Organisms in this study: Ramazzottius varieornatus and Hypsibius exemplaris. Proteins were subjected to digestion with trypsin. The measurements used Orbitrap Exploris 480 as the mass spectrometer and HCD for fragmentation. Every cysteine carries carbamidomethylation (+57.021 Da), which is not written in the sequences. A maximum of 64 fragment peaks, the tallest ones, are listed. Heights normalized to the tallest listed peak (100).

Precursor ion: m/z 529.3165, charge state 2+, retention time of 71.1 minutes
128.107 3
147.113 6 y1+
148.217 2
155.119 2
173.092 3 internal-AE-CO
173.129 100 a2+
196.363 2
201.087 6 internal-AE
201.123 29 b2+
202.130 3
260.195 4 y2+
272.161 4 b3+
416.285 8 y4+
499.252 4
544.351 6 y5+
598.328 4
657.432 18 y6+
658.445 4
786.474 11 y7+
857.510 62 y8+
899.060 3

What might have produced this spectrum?
SIAELQGVIK
P(correct): 0.99

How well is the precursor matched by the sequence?
m/z calculated: 529.3162. Resulting error: +0.5 ppm.

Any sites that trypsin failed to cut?
Zero missed sites.